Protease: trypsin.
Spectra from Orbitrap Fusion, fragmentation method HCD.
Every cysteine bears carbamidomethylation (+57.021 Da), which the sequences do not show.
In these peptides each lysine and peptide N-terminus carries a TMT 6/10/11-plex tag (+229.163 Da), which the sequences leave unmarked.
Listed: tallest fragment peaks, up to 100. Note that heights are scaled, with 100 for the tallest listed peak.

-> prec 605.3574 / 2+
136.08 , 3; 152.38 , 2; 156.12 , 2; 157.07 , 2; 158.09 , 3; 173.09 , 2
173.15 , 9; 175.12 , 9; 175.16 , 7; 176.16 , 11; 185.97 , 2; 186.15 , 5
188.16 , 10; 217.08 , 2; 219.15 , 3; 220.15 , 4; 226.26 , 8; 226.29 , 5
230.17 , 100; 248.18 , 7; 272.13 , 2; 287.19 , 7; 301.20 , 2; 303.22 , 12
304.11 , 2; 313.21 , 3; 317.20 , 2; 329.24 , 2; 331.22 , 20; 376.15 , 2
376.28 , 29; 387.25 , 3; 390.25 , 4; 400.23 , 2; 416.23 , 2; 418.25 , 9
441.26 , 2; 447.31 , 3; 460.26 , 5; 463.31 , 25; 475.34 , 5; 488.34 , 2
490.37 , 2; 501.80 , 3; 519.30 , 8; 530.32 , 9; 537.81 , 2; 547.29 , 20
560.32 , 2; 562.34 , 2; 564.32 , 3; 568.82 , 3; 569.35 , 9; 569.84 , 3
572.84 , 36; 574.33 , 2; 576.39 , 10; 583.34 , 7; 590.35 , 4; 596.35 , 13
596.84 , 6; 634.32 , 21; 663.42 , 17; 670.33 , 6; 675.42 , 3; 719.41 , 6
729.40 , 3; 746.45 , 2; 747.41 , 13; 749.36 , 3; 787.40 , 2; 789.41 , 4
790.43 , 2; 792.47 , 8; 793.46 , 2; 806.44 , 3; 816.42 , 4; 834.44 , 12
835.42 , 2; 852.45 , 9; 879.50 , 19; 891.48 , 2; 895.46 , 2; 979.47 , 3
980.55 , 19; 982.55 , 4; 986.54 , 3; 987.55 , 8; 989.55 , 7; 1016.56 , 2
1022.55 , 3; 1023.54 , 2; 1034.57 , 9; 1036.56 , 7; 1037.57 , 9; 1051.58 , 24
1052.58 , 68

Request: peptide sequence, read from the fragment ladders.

The precursor appears at m/z 605.3574 with charge 2+; its neutral mass is 1208.700 Da.

y ions, from the C-terminus, starting at water plus a proton (19.018):
y1 376.28: +357.26 = K(+229.16)
y2 463.31: +87.03 = S
y3 576.39: +113.08 = L/I
y4 663.42: +87.03 = S
y5 792.47: +129.05 = E
y6 879.50: +87.03 = S
Remainder from the last y ion to MH+: 330.21 = T with the terminal +229.16

b series (read from the N-terminus; start 1.007, a proton):
b1 331.22: +330.21 = T with the terminal +229.16
b2 418.25: +87.03 = S
b3 547.29: +129.04 = E
b4 634.32: +87.03 = S
b5 747.41: +113.09 = L/I
b6 834.44: +87.03 = S
Difference between MH+ less water and the last b ion: 357.26 = K(+229.16)

This spectrum was matched to TSESLSK, which has a computed mass of 1208.702 Da. These steps cannot tell L from I.

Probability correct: 0.99
Matched peaks: {"230.17": "whole tag", "303.22": "a1", "304.11": "int(SES)", "331.22": "b1", "376.28": "y1", "390.25": "a2", "418.25": "b2", "463.31": "y2", "519.30": "a3", "547.29": "b3", "576.39": "y3", "596.35": "p-H2O^2+", "596.84": "p-NH3^2+", "634.32": "b4", "663.42": "y4", "719.41": "a5", "729.40": "b5-H2O", "747.41": "b5", "792.47": "y5", "806.44": "a6", "816.42": "b6-H2O", "834.44": "b6", "879.50": "y6"}